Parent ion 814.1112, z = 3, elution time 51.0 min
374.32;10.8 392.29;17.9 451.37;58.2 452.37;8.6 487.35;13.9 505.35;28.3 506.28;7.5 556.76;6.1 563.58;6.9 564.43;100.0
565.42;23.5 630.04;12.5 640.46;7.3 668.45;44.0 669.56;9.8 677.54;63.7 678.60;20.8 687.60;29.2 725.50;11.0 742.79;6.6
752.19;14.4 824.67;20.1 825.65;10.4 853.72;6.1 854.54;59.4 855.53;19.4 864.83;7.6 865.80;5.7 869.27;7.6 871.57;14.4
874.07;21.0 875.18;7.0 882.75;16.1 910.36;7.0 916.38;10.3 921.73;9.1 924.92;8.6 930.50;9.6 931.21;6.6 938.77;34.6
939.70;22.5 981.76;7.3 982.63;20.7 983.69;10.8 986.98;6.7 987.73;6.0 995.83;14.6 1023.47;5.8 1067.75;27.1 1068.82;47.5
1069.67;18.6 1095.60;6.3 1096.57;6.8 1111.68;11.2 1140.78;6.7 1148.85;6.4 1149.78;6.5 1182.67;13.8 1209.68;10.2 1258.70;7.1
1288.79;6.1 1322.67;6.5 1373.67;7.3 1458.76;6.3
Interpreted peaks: 451.37 y1 | 564.43 y2 | 677.54 y3 | 824.67 y4 | 938.77 y5 | 1067.75 y6 | 1182.67 y7 | 1458.76 y9 | 982.63 b6 | 1258.70 b8 | 630.04 b8++ | 1373.67 b9 | 687.60 b9++ | 752.19 b10++ | 882.75 b12++ | 995.83 b14++ | 921.73 y5-NH3 | 1111.68 b7-H2O or y13-H2O++ | 452.37 y1 iso1 | 678.60 y3 iso1 | 825.65 y4 iso1 | 939.70 y5 iso1 | 983.69 b6 iso1
Leading candidate: SIYGEK[iTRAQ8plex]FEDENFILK[iTRAQ8plex]
P(correct): 99%
Modified residues: an iTRAQ 8-plex tag on K6 and an iTRAQ 8-plex tag on K15; Elemental formula: C99[13C]14H174N24[15N]2O33; Calculated mass: 2439.3147 Da; Explained intensity: 50%; Cleavages seen: 8 of 14; Observed mass: 2439.312 Da; Order not shown by the fragments: S1-K6, F7-E8

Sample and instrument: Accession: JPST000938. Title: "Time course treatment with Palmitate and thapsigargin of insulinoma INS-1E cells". The sample was taken from Rattus rattus. Recorded for this sample: material: INS-1E insulinoma cells; strain: INS-1E. The proteins were cleaved with trypsin. Acquisition: CID on LTQ Orbitrap Velos. MS2 resolution: low (0.5 m/z tolerance).